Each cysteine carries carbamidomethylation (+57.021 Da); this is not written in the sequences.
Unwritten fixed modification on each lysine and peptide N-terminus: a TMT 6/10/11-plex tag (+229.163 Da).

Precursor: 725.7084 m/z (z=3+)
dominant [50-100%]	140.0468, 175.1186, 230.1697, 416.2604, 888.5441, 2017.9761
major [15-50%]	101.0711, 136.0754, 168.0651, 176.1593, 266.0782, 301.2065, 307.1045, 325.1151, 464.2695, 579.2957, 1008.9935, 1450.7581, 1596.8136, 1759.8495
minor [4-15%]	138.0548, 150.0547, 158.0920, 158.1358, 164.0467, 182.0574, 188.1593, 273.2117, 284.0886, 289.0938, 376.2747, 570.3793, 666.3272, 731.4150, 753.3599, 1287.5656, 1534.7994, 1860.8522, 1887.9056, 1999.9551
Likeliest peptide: AYDSSQQYDKDQIR (confidence 0.99)
Modifications: only the fixed ones
Formula: C88[13C]8H149N23[15N]2O32
Theoretical neutral mass: 2174.1010 Da
Mass error: +1.1 ppm
Intensity explained: 51%
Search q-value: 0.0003
Taxon: Nematostella vectensis
Measured neutral mass: 2174.103 Da
Ions assigned: 175.1186: y1+ | 416.2604: y3+ | 888.5441: y5+ | 1596.8136: y11+ | 301.2065: b1+ | 464.2695: b2+ | 579.2957: b3+ | 666.3272: b4+ | 753.3599: b5+ | 1287.5656: b9+ | 1759.8495: b11+ | 1887.9056: b12+ | 158.0920: y1-NH3+ | 273.2117: a1+ | 101.0711: imm. Q | 136.0754: imm. Y | 230.1697: whole tag

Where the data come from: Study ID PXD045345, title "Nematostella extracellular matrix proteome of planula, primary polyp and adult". The sample derives from Nematostella vectensis. Sample details: material: decellularized mesoglea (extracellular matrix). Protein digestion was performed with trypsin. The measurements were made on Q Exactive.